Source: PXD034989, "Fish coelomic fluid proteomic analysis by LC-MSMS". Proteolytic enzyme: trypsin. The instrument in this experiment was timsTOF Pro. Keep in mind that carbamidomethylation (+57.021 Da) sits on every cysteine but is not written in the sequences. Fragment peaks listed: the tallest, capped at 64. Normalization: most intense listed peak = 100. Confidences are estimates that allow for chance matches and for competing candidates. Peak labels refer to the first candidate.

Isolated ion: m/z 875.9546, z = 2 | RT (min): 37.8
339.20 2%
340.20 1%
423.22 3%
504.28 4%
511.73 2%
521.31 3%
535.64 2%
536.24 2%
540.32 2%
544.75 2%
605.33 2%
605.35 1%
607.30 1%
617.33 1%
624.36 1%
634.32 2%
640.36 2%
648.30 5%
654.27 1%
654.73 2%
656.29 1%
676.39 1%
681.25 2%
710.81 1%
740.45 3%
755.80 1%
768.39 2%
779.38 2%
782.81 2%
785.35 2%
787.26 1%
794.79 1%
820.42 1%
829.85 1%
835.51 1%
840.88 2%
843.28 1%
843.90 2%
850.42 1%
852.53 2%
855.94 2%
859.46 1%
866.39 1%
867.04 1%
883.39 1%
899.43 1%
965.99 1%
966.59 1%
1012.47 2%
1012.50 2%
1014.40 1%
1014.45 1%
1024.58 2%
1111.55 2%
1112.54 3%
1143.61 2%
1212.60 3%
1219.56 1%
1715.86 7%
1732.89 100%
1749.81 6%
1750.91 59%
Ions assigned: 339.20: b3; 423.22: b4-17; 521.31: b5-18; 640.36: b6; 648.30: y6; 785.35: y7; 852.53: b8; 1012.47: y9; 1111.55: y10; 1143.61: b11-17; 1212.60: y11; 1750.91: precursor
Candidate sequences:
1) QPITVTVLNHGSAEER: highly likely, 90%
Modifications: none
Formula: C74H123N23O26
Precursor mass error: -3.6 ppm
Cleavages seen: 7 of 15
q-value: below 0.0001
Neutral mass: 1749.895 Da